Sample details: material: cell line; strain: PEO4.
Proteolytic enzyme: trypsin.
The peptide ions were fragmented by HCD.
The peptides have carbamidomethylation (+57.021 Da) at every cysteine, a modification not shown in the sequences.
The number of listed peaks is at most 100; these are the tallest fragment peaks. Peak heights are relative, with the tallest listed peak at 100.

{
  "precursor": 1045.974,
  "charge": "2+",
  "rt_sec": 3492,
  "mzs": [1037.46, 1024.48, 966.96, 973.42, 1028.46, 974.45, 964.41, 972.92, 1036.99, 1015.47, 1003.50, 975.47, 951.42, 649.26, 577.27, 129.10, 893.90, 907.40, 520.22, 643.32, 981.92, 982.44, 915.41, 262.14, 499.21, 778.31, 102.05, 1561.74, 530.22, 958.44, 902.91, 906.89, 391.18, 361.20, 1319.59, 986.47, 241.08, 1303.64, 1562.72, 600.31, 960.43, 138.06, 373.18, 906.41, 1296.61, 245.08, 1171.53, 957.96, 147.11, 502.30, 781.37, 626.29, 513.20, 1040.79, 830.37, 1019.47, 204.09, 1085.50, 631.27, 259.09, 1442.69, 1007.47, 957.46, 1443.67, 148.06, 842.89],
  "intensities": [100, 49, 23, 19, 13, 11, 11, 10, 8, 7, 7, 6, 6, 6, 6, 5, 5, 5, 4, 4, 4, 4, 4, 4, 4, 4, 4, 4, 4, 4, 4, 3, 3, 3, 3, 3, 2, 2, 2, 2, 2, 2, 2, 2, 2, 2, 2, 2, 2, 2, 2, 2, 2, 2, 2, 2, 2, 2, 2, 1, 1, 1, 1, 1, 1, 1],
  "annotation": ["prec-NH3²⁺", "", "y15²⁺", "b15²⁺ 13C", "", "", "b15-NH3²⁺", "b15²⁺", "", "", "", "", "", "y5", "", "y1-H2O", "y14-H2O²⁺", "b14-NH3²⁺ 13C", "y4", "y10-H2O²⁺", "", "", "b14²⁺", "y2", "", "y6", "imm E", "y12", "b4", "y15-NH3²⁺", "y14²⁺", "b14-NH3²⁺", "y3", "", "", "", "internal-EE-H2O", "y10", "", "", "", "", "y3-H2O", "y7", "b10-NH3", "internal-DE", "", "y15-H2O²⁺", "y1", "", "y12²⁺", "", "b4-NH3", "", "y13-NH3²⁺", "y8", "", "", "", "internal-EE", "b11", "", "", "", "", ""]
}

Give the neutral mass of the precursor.
2089.933 Da. Working: subtract the proton mass 1.00728 from the m/z, then multiply by 2.

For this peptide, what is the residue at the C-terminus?
K (lysine).

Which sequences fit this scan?
[Carbamyl]-DKQDEEQRLKEEEEDK, probability 99%

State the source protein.
Calreticulin (CALR, P27797), residues 359 to 374.